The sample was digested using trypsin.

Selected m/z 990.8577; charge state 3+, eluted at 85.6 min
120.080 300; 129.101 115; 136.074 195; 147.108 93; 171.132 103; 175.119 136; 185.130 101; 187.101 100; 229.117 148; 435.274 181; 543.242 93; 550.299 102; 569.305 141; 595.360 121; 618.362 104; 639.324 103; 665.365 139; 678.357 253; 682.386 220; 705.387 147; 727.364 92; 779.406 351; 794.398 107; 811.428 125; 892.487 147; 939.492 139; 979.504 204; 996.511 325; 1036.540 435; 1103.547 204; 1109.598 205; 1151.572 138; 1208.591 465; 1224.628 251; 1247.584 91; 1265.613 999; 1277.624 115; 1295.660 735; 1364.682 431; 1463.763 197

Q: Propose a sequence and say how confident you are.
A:
* QAAANLIEQGIDALVVVGGDGSLTGADLFR - 99%

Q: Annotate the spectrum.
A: 1265.613: y13, 1295.660: b13, 1208.591: y12, 1036.540: y10, 1364.682: y14, 779.406: y7, 996.511: b10, 120.080: immonium F, 678.357: y6, 1224.628: b12, 682.386: b7, 1109.598: b11, 1463.763: y15, 435.274: y3, 229.117: int(ID), 892.487: y8, 569.305: b6, 665.365: b7-17, 939.492: b9, 1151.572: y11, 175.119: y1, 811.428: b8, 794.398: b8-17, 550.299: y4, 185.130: int(AL)

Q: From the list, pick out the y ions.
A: y1, y3, y4, y6, y7, y8, y10, y11, y12, y13, y14 and y15.

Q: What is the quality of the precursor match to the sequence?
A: By calculation the m/z is 990.8559, which means an error of +1.8 ppm.

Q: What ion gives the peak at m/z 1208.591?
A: m/z 1208.591 is y12: the last 12 residues (GDGSLTGADLFR), charge 1+.